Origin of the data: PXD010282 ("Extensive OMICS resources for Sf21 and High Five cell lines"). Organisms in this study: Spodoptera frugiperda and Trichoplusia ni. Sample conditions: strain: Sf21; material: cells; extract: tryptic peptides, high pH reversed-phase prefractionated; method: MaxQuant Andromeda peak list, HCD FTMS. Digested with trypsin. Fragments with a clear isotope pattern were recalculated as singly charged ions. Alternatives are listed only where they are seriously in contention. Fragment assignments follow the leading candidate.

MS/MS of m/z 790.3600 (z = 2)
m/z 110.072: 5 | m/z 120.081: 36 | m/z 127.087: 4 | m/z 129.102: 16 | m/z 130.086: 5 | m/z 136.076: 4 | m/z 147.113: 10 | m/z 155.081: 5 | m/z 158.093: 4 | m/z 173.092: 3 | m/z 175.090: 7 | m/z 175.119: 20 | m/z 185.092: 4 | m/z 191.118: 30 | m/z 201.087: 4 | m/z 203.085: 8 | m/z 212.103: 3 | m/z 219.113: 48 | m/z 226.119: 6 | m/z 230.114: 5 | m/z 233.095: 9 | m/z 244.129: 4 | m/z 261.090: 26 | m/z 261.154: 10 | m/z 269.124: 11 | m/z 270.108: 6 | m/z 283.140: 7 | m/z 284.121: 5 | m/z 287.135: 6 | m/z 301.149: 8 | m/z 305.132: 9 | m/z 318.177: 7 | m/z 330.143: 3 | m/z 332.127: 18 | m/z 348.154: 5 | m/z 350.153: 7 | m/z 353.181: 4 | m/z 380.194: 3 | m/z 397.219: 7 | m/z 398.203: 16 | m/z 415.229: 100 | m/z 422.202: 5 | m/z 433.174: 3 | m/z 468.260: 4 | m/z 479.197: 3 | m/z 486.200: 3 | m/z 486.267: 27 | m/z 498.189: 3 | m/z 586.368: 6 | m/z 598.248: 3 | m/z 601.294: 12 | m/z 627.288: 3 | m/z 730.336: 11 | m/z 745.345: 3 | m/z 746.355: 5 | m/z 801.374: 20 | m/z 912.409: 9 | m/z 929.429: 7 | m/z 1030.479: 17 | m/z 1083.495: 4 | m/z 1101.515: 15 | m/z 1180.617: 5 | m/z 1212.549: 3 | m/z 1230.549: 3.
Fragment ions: 147.113 -> y1 +K | 261.154 -> y2 +N | 318.177 -> y3 +G | 415.229 -> y4 +P | 486.267 -> y5 +A | 601.294 -> y6 +D | 730.336 -> y7 +E | 801.374 -> y8 +A | 929.429 -> y9 +Q | 1030.479 -> y10 +T | 1101.515 -> y11 +A | 1230.549 -> y12 +E | 219.113 -> b2 +FA | 350.153 -> b3 +M | 479.197 -> b4 +E | 129.102 -> y1-18 | 130.086 -> y1-17 | 244.129 -> y2-17 | 301.149 -> y3-17 | 397.219 -> y4-18 | 398.203 -> y4-17 | 912.409 -> y9-17 | 1083.495 -> y11-18 | 1212.549 -> y12-18 | 191.118 -> a2 | 127.087 -> internal PG-28 | 155.081 -> internal PG | 173.092 -> internal AT | 175.090 -> internal AM-28 | 201.087 -> internal EA | 203.085 -> internal AM | 212.103 -> internal TQ-18 | 226.119 -> internal APG | 230.114 -> internal TQ | 233.095 -> internal ME-28 | 261.090 -> internal ME | 269.124 -> internal PGN | 332.127 -> internal AME | 433.174 -> internal MEAT | 120.081 -> imm(F)
Suggested sequence: FAMEATQAEDAPGNK
Reliability: very strong, 99%
Monoisotopic mass: 1578.6984 Da
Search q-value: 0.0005
Neutral mass: 1578.705 Da
Residues whose order the peaks leave open: F1-A2